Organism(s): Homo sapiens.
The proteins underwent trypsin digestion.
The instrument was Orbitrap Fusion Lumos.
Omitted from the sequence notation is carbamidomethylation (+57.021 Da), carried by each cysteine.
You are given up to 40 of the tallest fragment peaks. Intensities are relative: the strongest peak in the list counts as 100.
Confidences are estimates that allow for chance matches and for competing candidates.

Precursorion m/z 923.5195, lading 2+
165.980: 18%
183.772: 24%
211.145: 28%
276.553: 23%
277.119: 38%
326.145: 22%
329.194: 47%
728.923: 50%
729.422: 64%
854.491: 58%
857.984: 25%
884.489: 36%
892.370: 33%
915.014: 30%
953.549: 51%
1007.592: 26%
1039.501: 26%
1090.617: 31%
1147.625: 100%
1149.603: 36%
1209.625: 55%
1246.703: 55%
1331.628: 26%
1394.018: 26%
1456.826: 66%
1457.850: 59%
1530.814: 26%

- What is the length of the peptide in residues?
  Number of residues: 17.

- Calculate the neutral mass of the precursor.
  Result 1845.024 Da; calc: (m/z − 1.00728) × 2.

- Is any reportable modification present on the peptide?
  No, none.

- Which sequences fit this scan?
  1. EFLPIVGHVQVAQVPGR 0.99

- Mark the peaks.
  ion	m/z
y11	1147.625
y14	1456.826
y14²⁺ iso1	729.422
y8	854.491
y12	1246.703
y9	953.549
y14²⁺	728.923
y3	329.194
b2	277.119
y10	1090.617
p-NH3²⁺	915.014
internal LP	211.145

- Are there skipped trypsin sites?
  Zero missed sites.

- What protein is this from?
  Putative hydroxypyruvate isomerase (HYI, Q5T013), residues 203 to 219.